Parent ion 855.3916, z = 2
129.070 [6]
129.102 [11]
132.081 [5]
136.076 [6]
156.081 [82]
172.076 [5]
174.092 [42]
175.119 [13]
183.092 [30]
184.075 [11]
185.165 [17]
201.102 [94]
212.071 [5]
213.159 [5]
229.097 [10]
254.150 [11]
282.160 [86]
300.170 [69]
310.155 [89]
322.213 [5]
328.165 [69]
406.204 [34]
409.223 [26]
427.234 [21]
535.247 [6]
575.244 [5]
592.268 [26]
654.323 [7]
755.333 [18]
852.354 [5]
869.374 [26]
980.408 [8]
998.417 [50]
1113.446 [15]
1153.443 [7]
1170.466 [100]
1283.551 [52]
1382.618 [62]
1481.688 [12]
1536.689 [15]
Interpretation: (+42.01)-WVVIGDENYGEGSSR (confidence 0.99)
Chemical formula: C74H108N20O27 | Share of listed intensity explained: 73% | Cleavages seen: 12 of 14 | Taxon: Homo sapiens | Measured neutral mass: 1708.769 Da
What each peak is: 1170.466 is y(11), 201.102 is a(1), 310.155 is b(2)-H2O, 328.165 is b(2), 300.170 is a(2), 1382.618 is y(13), 1283.551 is y(12), 998.417 is y(9), 406.204 is y(4), 592.268 is y(6), 409.223 is b(3)-H2O, 869.374 is y(8), 427.234 is b(3), 755.333 is y(7), 185.165 is VI-CO internal, 1113.446 is y(10), 175.119 is y(1), 1481.688 is y(14), 229.097 is b(1), 980.408 is y(9)-H2O, 1153.443 is y(11)-NH3, 136.076 is immonium Y, 535.247 is y(5), 852.354 is y(8)-NH3, 575.244 is y(6)-NH3, 213.159 is VI internal

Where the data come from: Biological source: Homo sapiens. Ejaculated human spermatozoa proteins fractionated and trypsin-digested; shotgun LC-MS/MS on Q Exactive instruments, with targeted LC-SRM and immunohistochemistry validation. Sample conditions: material: ejaculated spermatozoa. Proteins were digested with trypsin. Fragmentation technique: HCD.